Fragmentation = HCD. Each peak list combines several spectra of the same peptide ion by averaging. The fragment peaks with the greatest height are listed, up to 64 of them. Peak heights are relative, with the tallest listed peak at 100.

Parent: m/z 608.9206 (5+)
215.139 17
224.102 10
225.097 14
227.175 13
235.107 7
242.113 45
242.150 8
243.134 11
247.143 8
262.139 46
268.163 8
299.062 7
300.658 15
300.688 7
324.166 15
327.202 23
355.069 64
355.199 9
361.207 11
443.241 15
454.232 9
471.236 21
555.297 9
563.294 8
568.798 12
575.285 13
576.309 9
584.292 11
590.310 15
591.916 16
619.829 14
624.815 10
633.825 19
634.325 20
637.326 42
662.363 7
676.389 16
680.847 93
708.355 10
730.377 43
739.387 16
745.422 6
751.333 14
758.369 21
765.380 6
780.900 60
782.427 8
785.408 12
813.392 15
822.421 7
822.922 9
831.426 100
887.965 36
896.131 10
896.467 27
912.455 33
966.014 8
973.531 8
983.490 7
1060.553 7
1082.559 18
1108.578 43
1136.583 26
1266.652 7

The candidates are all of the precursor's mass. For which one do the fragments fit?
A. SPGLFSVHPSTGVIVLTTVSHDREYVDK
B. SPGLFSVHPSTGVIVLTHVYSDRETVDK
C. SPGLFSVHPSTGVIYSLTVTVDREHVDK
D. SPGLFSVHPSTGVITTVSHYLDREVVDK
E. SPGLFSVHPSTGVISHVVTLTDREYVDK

Option: D; peptide: SPGLFSVHPSTGVITTVSHYLDREVVDK. In terms of matched b and y ions, the counts are 13 for A, 14 for B, 13 for C, 22 for D and 13 for E.

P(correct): 99%
Peak assignments:
mz,ion
831.426,y14++
680.847,y11++
780.900,y13++
262.139,y2
242.113,b3
1108.578,y20++
730.377,y12++
637.326,y10++
887.965,y15++
896.467,y24+++ isotope
1136.583,y9
327.202,a4
471.236,int. FSVH
634.325,b13++ isotope
633.825,b13++
215.139,int. IT
739.387,y20+++
324.166,int. SVH
225.097,int. SH
575.285,b12-H2O++
568.798,y9++
361.207,y3
584.292,b12++
896.131,y24+++
224.102,b3-H2O
624.815,b13-H2O++
454.232,y11+++
822.922,y14-NH3++
355.199,b4
268.163,int. PGL
966.014,y17++
973.531,y8
822.421,y14-H2O++
1266.652,b13
235.107,int. FS
745.422,y6